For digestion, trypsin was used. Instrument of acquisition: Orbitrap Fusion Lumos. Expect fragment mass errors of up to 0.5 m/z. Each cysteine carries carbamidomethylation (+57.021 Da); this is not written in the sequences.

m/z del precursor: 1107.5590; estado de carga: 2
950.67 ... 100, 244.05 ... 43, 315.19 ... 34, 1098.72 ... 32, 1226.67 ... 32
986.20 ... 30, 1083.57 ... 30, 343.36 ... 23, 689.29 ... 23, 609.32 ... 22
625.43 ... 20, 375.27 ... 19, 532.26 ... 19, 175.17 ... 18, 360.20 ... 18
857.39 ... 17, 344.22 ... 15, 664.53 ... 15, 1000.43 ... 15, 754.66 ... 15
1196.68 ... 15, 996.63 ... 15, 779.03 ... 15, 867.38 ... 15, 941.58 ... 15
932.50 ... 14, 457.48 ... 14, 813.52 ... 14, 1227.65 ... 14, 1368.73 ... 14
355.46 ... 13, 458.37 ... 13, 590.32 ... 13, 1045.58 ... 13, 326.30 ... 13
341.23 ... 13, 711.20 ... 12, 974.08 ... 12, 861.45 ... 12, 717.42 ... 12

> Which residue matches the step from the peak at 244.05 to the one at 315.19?
The step is 71.14; alanine (A) has residue mass 71.04 and matches it.

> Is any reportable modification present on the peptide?
No.

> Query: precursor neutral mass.
M = (m/z − 1.00728) × 2 = 2213.103 Da.

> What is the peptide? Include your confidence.
* NEAPASFETALSELEHIVTR (prob. 0.99)

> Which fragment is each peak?
175.17 = y1, 244.05 = b2, 315.19 = b3, 375.27 = y3, 625.43 = y5, 689.29 = a7, 717.42 = b7, 941.58 = y17-H2O^2+, 950.67 = y17^2+, 986.20 = y18^2+, 996.63 = y8, 1000.43 = b10-H2O, 1083.57 = y9, 1098.72 = p-H2O^2+, 1196.68 = y10, 1368.73 = y12

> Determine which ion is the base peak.
m/z 950.67, ion y17^2+, the last 17 residues (PASFETALSELEHIVTR), charge 2+.

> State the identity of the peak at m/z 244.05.
You are looking at b2 at m/z 244.05, which corresponds to the first 2 residues (NE), charge 1+.